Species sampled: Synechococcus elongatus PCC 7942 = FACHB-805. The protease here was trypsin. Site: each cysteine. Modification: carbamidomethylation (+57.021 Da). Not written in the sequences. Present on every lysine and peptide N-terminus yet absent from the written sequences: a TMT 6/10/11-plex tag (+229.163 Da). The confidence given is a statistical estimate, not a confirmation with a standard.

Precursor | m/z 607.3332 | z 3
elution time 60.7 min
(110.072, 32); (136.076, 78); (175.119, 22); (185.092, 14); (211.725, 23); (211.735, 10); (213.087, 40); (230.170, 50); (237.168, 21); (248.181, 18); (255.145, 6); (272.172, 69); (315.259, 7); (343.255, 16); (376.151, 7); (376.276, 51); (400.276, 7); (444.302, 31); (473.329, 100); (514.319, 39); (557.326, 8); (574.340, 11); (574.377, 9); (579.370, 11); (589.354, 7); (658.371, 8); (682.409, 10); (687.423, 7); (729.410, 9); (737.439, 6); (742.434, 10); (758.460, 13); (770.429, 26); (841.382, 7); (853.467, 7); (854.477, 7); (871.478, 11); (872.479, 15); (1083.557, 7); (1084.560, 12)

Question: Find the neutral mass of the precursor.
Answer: 1818.978 Da, which is the difference m/z − 1.00728 multiplied by 3.

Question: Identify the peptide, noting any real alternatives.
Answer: LTYYTPDYTPK
Reliability: confident

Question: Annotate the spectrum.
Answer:
  376.276 y1
  473.329 y2
  237.168 y2^2
  574.377 y3
  737.439 y4
  343.255 b1
  444.302 b2
  770.429 b4
  871.478 b5
  1083.557 b7
  589.354 b3-H2O
  853.467 b5-H2O
  315.259 a1
  579.370 a3
  742.434 a4
  185.092 int PD-CO
  213.087 int PD
  376.151 int PDY
  136.076 immonium Y
  230.170 intact tag
  854.477 b5-H2O 13C

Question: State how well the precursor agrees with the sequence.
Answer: Error in ppm: -1.7 (calculated m/z 607.3343).

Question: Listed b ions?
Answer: b1, b2, b4, b5 and b7.